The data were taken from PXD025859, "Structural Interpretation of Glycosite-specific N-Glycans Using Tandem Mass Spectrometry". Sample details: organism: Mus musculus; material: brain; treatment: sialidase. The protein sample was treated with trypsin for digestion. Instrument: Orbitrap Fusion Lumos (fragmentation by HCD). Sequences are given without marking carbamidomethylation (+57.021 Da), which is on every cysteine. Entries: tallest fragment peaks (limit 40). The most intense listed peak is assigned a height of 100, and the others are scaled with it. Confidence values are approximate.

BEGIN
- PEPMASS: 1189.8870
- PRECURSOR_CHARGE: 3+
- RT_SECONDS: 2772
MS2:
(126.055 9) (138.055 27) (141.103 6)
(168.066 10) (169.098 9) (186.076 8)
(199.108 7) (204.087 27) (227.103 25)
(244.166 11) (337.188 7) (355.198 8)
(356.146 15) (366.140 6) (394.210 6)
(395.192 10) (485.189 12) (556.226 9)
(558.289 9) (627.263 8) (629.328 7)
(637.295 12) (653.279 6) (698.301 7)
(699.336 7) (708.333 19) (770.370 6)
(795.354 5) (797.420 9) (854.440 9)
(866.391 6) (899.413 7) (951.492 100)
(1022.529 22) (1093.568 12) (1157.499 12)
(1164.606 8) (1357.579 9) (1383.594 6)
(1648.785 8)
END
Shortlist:
  AEPEKSEGAAEEQ[Deamidated]PEPAPAPEQ[Deamidated]EAAAPGPAAGGEAPK (prob. 70%)
  AEPEKSEGAAEEQ[Deamidated]PEPAPAPEQEAAAPGPAAGGEAPK at M+1 (prob. 10%)
  something unlisted (prob. 20%)
Measured neutral mass: 3566.639 Da
Labelled peaks for the first candidate: y11 (951.492); EP internal (227.103); y12 (1022.529); EPE internal (356.146); y13 (1093.568); EEQ[Deamidated]P internal (485.189); y2 (244.166); PEPA internal (395.192); y6 (558.289); b13 (1357.579); y10 (854.440); y9 (797.420); PEQ[Deamidated]EA internal (556.226); PA internal (169.098); PEK internal (355.198); y18 (1648.785); y14 (1164.606); PEQ[Deamidated]EAA internal (627.263); PAPA internal (337.188); EP-28 internal (199.108); b9 (899.413); y7 (629.328); PAPEQ[Deamidated]E internal (653.279); PA-28 internal (141.103); PGPAA internal (394.210)